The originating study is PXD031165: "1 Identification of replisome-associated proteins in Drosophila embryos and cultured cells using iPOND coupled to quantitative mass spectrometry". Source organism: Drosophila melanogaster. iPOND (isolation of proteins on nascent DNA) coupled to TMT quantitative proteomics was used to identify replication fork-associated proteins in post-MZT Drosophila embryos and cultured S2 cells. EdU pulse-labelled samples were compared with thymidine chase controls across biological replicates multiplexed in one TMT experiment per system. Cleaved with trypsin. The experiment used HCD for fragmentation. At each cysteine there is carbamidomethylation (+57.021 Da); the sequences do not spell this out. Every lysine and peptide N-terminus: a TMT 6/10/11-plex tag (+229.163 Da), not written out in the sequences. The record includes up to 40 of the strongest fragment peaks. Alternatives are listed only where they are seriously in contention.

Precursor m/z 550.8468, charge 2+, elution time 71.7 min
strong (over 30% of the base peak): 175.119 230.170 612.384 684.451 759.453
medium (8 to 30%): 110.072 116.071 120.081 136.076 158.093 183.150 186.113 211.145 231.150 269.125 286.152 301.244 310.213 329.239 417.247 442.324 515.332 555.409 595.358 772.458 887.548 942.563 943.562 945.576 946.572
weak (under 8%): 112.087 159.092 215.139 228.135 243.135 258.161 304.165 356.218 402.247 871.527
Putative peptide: VLLEIER
Chance of being right: 0.99
Other possibilities: none
Elemental formula: C47[13C]4H90N11[15N]O14
Calculated monoisotopic mass: 1099.6804 Da
Observed mass: 1099.679 Da
Stretches of unproven order: none
Fragment annotation: {"imm(R-NH3)": 112.087, "y1-NH3": 158.093, "y1": 175.119, "whole tag": 230.170, "y2-H2O": 286.152, "a1": 301.244, "y2": 304.165, "b1": 329.239, "int LLE": 356.218, "y3": 417.247, "b2": 442.324, "b3": 555.409, "b4": 684.451, "y6": 772.458}